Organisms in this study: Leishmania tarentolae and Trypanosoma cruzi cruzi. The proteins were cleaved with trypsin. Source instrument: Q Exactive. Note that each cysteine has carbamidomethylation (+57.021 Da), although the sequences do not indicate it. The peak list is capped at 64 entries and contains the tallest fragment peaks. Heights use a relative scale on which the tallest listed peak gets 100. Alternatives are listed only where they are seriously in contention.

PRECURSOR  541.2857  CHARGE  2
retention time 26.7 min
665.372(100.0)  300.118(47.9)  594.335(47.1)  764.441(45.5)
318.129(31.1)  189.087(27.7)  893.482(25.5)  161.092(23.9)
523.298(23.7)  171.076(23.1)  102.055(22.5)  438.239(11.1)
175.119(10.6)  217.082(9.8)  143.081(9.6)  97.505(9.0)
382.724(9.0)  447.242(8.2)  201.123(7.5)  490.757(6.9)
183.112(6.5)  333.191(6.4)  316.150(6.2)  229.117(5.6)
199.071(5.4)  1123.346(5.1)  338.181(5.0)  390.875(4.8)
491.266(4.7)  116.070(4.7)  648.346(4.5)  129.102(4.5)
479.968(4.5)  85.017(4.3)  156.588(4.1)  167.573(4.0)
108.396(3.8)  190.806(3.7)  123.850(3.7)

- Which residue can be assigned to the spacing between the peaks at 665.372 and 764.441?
  Difference 99.069, in line with valine (V) (residue mass 99.068).

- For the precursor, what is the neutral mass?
  1080.557 Da = 2 × (m/z − 1.00728).

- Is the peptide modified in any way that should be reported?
  Negative.

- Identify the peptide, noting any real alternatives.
  TSEVAAGKYR
Confidence: 99%
Other contenders: nothing close

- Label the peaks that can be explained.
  [(102.055, "imm E"), (143.081, "internal-AA"), (161.092, "a2"), (171.076, "b2-H2O"), (175.119, "y1"), (189.087, "b2"), (199.071, "internal-SE-H2O"), (201.123, "internal-EV-CO"), (217.082, "internal-SE"), (229.117, "internal-EV"), (300.118, "b3-H2O"), (316.150, "internal-SEV"), (318.129, "b3"), (333.191, "y6^2"), (338.181, "y2"), (382.724, "y7^2"), (438.239, "y8-H2O^2"), (447.242, "y8^2"), (490.757, "y9^2"), (523.298, "y4"), (594.335, "y5"), (648.346, "y6-NH3"), (665.372, "y6"), (764.441, "y7"), (893.482, "y8")]

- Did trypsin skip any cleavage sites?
  1; cleavage was missed after K8.